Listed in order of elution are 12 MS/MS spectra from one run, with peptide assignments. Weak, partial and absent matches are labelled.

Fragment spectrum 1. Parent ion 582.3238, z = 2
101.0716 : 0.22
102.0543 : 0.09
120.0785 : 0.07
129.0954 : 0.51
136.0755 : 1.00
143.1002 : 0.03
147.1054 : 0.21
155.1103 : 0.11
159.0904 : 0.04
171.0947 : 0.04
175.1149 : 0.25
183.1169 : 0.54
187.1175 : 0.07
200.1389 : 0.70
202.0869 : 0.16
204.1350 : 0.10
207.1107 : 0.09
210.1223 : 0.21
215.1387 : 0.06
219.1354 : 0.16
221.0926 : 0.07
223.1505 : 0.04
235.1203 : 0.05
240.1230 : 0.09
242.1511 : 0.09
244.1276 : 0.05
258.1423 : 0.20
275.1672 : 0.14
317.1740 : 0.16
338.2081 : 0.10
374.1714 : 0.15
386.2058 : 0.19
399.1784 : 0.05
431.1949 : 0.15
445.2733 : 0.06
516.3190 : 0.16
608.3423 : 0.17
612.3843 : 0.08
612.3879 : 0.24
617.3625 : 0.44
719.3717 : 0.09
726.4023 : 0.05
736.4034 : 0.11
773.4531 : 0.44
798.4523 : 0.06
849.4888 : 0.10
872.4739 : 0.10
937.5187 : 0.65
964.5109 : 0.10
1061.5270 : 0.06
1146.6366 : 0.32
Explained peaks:
immonium Y 136.0755
y2 204.1350
b3 244.1276
y3-NH3 258.1423
y3 275.1672
y5 445.2733
b8 719.3717
y8 736.4034
y9 849.4888
Assignment: TAAAIAYGLGAGK
Confidence: 40%
Lower-ranked matches: anything else, probability 60%

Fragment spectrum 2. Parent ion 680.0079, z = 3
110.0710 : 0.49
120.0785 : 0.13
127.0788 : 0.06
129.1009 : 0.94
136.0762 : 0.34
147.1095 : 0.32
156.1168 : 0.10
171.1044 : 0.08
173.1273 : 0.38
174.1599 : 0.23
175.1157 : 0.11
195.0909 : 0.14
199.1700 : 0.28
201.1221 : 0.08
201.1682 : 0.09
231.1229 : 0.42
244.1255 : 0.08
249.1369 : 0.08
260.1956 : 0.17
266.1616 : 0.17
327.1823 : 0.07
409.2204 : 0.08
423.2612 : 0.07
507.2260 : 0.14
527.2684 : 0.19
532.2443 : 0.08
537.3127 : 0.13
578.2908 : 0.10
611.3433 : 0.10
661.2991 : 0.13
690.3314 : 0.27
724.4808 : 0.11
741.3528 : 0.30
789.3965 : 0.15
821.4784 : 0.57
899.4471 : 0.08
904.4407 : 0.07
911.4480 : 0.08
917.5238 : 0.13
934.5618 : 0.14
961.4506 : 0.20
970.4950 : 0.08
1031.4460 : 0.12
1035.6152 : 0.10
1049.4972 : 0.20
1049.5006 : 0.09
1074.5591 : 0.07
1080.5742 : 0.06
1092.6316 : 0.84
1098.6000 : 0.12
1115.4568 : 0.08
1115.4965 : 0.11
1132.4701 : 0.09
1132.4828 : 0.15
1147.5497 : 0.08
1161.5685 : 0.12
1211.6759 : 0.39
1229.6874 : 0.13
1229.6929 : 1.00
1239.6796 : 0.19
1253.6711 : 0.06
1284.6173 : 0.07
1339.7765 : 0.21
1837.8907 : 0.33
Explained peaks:
immonium H 110.0710
immonium Y 136.0762
a2 173.1273
y1 175.1157
b2 201.1221
y5 527.2684
y6 690.3314
y7 789.3965
y8 904.4407
y9 961.4506
y11 1161.5685
y18 1837.8907
Assignment: SLPQGSHAVSIGDVYGGTHR
Confidence: 90%
Lower-ranked matches: none in contention
PTMs: none
Calculated mass: 2037.0028 Da
Mass error: -0.5 ppm
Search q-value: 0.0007
Termini: one end was not made by the enzyme

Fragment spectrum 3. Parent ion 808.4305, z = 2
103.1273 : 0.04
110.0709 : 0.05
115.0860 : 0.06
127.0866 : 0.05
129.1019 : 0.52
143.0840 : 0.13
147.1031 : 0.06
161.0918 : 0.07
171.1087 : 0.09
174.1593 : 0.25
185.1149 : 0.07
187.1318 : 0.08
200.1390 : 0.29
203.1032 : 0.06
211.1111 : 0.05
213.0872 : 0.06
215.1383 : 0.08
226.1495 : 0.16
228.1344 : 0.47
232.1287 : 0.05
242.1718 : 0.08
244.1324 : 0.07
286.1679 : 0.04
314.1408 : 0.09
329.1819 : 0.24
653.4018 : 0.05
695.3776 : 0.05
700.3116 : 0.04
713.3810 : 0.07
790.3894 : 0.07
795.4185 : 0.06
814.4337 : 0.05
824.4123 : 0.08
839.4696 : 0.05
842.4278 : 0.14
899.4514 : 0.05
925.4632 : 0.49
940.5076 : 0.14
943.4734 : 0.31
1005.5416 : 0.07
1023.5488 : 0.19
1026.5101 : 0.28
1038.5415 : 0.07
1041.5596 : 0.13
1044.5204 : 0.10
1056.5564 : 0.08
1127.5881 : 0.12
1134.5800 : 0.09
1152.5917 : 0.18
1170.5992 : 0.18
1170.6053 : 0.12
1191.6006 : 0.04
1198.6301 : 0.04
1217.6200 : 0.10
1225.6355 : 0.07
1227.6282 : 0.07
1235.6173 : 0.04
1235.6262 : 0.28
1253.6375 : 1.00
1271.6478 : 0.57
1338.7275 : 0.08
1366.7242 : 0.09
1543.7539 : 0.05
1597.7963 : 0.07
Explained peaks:
y2 161.0918
a2 200.1390
int(TT) 203.1032
b2-NH3 211.1111
int(LT) 215.1383
b2 228.1344
y3 232.1287
b3 329.1819
b8 839.4696
b9 940.5076
b10-H2O 1023.5488
b10 1041.5596
y11-H2O 1044.5204
b11-H2O 1152.5917
b11 1170.5992
b12-H2O 1253.6375
b12 1271.6478
b13-H2O 1366.7242
Assignment: NLTPKPTSTTETIAAA
Confidence: 99%
Lower-ranked matches: none in contention
PTMs: none
Calculated mass: 1614.8465 Da
Mass error: -0.0 ppm
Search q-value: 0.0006
Termini: one end was not made by the enzyme

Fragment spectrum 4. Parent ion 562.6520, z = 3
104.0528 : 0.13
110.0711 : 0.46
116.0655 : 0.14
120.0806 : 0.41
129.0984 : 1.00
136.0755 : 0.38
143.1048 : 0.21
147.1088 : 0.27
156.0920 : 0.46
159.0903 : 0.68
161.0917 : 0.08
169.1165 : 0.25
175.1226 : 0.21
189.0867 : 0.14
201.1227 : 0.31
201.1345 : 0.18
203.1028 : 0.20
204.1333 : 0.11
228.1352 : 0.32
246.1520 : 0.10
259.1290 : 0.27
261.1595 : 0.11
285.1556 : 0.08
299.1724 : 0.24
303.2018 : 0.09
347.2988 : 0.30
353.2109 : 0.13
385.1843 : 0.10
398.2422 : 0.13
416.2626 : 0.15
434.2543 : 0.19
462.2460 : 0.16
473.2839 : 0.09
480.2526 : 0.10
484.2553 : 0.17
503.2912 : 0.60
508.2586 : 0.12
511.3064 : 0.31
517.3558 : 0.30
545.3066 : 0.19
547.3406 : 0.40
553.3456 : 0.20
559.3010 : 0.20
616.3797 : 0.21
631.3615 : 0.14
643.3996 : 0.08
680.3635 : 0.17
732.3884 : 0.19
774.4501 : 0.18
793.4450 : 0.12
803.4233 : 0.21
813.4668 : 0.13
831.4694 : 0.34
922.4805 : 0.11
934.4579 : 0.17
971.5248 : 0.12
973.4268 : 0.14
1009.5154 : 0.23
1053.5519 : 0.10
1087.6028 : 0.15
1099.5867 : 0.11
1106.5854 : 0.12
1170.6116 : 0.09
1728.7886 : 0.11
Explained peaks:
b2 228.1352
int(NAV) 285.1556
b3 299.1724
b4 398.2422
y4 416.2626
y5 503.2912
y13^2 559.3010
y6 616.3797
y8 774.4501
y9-H2O 813.4668
y9 831.4694
y11-H2O 971.5248
y13-H2O 1099.5867
Assignment: LNAVVAGAGTGGTISGIAR isolated at M+1
Confidence: 99%
Lower-ranked matches: none in contention
PTMs: none
Calculated mass: 1683.9268 Da
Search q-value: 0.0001

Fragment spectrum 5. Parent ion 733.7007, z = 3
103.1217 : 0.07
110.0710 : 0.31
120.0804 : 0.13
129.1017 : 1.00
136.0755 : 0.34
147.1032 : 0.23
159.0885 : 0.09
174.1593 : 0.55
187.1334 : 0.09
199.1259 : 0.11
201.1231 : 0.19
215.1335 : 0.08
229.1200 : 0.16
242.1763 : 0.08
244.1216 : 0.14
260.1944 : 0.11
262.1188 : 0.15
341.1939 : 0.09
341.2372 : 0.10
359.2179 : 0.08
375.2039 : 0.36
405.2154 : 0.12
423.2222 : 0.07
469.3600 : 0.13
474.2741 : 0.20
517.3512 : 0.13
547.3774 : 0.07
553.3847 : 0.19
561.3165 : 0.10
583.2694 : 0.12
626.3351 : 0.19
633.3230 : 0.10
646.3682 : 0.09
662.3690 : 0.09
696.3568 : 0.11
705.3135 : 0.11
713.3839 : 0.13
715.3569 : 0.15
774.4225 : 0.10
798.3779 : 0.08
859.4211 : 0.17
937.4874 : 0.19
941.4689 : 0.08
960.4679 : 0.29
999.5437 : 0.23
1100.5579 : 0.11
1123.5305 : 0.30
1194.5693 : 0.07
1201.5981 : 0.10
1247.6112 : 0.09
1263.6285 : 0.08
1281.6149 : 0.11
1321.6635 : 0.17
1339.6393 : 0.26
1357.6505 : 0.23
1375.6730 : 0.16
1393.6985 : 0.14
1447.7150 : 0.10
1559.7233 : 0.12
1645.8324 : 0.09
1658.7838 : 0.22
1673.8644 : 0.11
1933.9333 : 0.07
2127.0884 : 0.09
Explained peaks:
y1-H2O 129.1017
immonium Y 136.0755
b4-H2O 423.2222
y5 646.3682
y6 774.4225
y7 937.4874
y8 1100.5579
y9 1201.5981
y12 1559.7233
y13 1658.7838
Assignment: EPLTVVDQDTYYQWQGKK isolated at M+1
Confidence: 90%
Lower-ranked matches: none in contention
PTMs: none
Calculated mass: 2197.0691 Da
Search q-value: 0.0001

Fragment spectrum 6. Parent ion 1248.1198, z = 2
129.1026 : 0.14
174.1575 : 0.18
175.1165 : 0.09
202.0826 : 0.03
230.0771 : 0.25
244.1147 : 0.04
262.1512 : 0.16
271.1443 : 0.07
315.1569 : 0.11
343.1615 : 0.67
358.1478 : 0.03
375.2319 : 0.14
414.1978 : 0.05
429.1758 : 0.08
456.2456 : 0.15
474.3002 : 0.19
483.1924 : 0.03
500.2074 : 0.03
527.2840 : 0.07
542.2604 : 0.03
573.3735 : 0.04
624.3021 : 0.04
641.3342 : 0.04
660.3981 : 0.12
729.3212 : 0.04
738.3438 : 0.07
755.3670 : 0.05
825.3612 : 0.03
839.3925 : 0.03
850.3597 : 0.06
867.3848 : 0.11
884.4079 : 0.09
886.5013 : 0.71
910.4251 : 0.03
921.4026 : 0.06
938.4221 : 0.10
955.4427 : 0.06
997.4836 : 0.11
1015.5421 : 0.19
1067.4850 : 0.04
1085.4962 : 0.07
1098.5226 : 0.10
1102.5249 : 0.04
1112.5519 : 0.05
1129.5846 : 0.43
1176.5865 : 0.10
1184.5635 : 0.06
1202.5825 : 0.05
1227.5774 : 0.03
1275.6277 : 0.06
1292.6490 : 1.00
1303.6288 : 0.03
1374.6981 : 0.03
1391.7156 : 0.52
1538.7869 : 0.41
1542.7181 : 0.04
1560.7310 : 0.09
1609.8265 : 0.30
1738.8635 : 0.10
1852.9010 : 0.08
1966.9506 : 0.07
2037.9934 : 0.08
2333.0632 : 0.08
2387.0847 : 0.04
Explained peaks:
y1 175.1165
a2 202.0826
b2 230.0771
y2 262.1512
b3 343.1615
y3 375.2319
int(ANNE) 429.1758
b4 456.2456
y4 474.3002
b5 527.2840
y5 573.3735
b6-NH3 624.3021
b6 641.3342
y6 660.3981
b7-NH3 738.3438
b7 755.3670
b8-NH3 867.3848
b8 884.4079
y8 886.5013
b9-NH3 938.4221
b9 955.4427
y9 1015.5421
b10-NH3 1085.4962
b10 1102.5249
y10-NH3 1112.5519
y10 1129.5846
b11-NH3 1184.5635
y11-NH3 1275.6277
y11 1292.6490
y12-NH3 1374.6981
y12 1391.7156
y13 1538.7869
y14 1609.8265
y15 1738.8635
y16 1852.9010
y17 1966.9506
y18 2037.9934
Assignment: NDLIANNEAFVYNEPESVVISR isolated at M+2
Confidence: 99%
Lower-ranked matches: none in contention
PTMs: none
Calculated mass: 2492.2183 Da
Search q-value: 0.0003

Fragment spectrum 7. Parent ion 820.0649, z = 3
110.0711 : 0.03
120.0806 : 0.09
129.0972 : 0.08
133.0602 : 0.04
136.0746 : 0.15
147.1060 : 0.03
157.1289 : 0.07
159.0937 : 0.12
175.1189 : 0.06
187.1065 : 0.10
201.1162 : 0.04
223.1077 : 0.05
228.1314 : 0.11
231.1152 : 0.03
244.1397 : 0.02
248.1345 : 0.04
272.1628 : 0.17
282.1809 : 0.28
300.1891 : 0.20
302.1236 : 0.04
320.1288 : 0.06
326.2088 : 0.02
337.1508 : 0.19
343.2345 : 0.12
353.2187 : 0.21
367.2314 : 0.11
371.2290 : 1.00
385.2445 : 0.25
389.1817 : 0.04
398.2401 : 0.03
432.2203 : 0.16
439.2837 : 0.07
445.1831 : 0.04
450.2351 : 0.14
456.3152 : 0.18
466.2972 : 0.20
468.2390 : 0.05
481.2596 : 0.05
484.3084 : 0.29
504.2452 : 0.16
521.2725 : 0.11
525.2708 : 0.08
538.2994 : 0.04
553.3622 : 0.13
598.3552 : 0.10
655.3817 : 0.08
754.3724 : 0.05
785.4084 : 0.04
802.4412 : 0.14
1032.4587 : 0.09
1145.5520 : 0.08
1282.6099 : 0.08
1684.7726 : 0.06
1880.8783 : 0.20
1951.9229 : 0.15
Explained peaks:
immonium H 110.0711
immonium Y 136.0746
immonium W 159.0937
y1 175.1189
b4-H2O 389.1817
y6 754.3724
y8 1032.4587
y9 1145.5520
y10 1282.6099
y13 1684.7726
y15 1880.8783
y16 1951.9229
Assignment: YGVSVAPVTDWHLYDSVYTER isolated at M+1
Confidence: 90%
Lower-ranked matches: none in contention
PTMs: none
Calculated mass: 2456.1648 Da
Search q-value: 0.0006

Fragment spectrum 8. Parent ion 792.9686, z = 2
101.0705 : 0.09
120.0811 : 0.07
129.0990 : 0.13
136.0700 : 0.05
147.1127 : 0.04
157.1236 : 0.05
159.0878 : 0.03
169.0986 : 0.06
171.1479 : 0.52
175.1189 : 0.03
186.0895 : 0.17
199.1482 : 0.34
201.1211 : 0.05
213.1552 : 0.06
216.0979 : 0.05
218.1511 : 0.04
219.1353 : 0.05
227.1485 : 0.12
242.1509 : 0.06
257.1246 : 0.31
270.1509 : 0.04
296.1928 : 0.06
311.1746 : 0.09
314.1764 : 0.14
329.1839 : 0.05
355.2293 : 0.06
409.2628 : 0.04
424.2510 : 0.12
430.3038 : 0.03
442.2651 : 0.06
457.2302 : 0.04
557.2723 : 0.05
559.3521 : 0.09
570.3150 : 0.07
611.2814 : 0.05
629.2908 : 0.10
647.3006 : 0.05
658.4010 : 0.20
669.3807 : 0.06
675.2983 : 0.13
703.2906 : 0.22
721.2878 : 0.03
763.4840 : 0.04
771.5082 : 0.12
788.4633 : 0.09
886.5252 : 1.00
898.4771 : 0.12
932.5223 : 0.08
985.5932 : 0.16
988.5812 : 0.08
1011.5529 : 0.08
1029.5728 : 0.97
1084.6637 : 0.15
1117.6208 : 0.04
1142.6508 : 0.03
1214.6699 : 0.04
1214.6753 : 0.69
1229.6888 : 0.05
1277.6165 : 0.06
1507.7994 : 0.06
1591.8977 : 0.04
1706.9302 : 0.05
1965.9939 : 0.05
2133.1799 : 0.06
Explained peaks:
immonium Q 101.0705
immonium F 120.0811
b3 355.2293
b4-H2O 424.2510
b4 442.2651
y5-NH3 570.3150
y8 932.5223
y9-H2O 1011.5529
y9 1029.5728
y10 1142.6508
y11 1229.6888
Assignment: LLQSLPPTFNVNKL isolated at M+1
Confidence: 65%
Lower-ranked matches: anything else, probability 35%

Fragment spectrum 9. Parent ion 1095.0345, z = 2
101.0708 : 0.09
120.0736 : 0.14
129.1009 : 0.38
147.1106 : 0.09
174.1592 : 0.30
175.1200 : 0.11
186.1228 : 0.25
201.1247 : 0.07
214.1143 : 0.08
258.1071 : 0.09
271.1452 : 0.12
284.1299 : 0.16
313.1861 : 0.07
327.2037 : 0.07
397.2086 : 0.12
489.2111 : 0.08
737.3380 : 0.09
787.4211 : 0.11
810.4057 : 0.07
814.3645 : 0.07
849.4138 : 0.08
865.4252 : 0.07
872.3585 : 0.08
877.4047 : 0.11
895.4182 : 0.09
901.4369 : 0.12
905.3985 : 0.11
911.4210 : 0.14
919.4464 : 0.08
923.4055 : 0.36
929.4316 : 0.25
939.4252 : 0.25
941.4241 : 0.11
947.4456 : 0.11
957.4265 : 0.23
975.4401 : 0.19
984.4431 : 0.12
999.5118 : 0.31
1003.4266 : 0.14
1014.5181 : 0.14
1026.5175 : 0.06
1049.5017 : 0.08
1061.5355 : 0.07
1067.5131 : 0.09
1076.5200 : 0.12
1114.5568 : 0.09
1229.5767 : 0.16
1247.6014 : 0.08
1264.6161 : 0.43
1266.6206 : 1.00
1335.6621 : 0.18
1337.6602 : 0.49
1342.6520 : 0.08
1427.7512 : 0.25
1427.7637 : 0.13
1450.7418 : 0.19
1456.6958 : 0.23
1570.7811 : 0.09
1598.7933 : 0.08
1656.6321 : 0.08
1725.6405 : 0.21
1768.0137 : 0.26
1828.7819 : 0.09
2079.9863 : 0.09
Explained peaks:
immonium Q 101.0708
y1 175.1200
y6 787.4211
y14^2 849.4138
y8 999.5118
y9 1114.5568
y10 1229.5767
y11 1342.6520
y12 1456.6958
Assignment: MAMGVQINIDDPDQLEEIR isolated at M+2
Confidence: 90%
Lower-ranked matches: none in contention
PTMs: none
Calculated mass: 2186.0348 Da
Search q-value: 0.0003

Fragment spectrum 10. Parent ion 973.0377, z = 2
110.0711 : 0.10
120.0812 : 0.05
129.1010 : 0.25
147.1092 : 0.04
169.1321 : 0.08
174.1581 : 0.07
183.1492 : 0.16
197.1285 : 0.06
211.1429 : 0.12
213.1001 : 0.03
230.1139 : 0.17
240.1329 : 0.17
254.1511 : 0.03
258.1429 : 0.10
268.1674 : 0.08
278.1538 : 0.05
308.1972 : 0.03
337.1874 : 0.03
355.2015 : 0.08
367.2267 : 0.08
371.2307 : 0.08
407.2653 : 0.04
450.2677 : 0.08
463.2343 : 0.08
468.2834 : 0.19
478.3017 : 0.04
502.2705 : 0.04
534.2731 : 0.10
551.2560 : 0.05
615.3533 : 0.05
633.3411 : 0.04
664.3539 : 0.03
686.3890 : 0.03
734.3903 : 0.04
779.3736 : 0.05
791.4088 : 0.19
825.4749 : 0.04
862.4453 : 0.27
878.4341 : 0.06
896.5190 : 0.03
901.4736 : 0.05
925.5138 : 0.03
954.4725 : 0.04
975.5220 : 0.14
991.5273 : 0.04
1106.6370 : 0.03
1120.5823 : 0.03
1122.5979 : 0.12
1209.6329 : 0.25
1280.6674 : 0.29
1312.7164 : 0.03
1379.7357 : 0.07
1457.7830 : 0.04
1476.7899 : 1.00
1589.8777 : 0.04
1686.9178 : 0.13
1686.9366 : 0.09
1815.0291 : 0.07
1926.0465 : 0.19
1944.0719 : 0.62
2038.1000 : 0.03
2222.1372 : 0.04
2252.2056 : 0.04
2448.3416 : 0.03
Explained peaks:
immonium F 120.0812
y1-H2O 129.1010
int(PV-CO) 169.1321
int(PL-CO) 183.1492
int(PV) 197.1285
int(PL) 211.1429
int(AGT) 230.1139
b2-H2O 240.1329
b2 258.1429
int(PVA) 268.1674
y2 278.1538
int(PLP) 308.1972
b3-H2O 337.1874
b3 355.2015
int(PLPV) 407.2653
b4-H2O 450.2677
y4 463.2343
b4 468.2834
int(PLPVA) 478.3017
int(PVASF) 502.2705
y5 534.2731
int(PVASFI) 615.3533
y6 633.3411
y7 734.3903
y8 791.4088
y9 862.4453
y10 975.5220
y11 1122.5979
y12 1209.6329
y13 1280.6674
y14 1379.7357
y15 1476.7899
y16 1589.8777
y17 1686.9178
y18 1815.0291
parent 1944.0719
Assignment: EKPLPVASFIAGTVAGQMK isolated at M+1
Confidence: 99%
Lower-ranked matches: none in contention
PTMs: none
Calculated mass: 1943.0550 Da
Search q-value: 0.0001

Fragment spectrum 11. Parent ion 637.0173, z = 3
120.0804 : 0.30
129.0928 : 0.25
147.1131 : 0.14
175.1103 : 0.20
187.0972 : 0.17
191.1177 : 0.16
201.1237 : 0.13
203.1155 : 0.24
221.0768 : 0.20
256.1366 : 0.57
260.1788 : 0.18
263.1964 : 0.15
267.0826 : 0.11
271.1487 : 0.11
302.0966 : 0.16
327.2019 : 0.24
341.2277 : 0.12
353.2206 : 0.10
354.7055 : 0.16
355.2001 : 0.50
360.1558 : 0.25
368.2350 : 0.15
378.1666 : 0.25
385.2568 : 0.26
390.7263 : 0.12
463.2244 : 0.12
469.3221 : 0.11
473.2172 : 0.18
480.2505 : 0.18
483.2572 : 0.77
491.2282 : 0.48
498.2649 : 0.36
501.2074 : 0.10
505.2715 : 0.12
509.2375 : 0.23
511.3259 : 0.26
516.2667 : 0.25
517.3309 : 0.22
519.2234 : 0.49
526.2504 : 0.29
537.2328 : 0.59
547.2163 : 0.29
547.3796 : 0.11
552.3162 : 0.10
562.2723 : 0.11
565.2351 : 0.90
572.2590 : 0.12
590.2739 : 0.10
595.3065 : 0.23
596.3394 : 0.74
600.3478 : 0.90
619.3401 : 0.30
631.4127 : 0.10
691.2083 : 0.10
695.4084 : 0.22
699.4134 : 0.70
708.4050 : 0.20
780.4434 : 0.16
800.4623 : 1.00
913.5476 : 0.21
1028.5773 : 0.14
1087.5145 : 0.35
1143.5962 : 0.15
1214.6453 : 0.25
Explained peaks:
int(ADD) 302.0966
a4 327.2019
b4 355.2001
y3-NH3 368.2350
y3 385.2568
b5 483.2572
b6 596.3394
y5 600.3478
b7 695.4084
y6 699.4134
y7 800.4623
y8 913.5476
y9 1028.5773
y10 1143.5962
y11 1214.6453
Assignment: [Delta:H(2)C(2)]-TAGVQIVADDLTVTNPLR
Confidence: 90%
Lower-ranked matches: none in contention
PTMs: an acetaldehyde adduct on the N-terminus
Calculated mass: 1908.0316 Da
Mass error: -0.8 ppm
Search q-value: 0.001

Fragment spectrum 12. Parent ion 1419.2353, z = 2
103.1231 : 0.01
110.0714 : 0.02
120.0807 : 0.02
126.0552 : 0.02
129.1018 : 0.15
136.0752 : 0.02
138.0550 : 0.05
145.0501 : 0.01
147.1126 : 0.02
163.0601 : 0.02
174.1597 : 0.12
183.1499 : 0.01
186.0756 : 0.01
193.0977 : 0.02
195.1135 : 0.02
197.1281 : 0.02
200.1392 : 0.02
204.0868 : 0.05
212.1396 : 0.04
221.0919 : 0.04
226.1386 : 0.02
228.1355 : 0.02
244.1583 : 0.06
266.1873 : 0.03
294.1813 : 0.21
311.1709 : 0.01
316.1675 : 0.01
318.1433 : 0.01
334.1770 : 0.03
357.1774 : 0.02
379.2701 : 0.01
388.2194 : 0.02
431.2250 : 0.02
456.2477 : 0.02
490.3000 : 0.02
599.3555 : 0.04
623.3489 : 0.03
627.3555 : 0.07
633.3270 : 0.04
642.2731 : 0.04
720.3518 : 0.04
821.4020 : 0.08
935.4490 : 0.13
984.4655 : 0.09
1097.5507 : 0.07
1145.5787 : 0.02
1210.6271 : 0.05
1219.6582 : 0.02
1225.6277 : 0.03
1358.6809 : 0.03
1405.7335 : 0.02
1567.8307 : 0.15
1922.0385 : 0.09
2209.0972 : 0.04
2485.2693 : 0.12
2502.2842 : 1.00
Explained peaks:
immonium F 120.0807
y1-H2O 129.1018
immonium Y 136.0752
y1 147.1126
a2 193.0977
int(PP) 195.1135
int(PV) 197.1281
b2 221.0919
int(PPV) 294.1813
int(PVN) 311.1709
b3-H2O 316.1675
b3 334.1770
y4 388.2194
b4 431.2250
int(PPVPV) 490.3000
a6 599.3555
b6 627.3555
y7 633.3270
int(PVNSED) 642.2731
y8 720.3518
y9 821.4020
y10 984.4655
y11 1097.5507
y22-H2O^2 1145.5787
y12 1210.6271
y15 1567.8307
y21 2209.0972
y24-NH3 2485.2693
y24 2502.2842
Assignment: GYLPPVPVNSEDPLFLLYTSGSTGSPK isolated at M+2
Confidence: 99%
Lower-ranked matches: none in contention
PTMs: none
Calculated mass: 2834.4378 Da
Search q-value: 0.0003

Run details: The proteins had been digested by trypsin.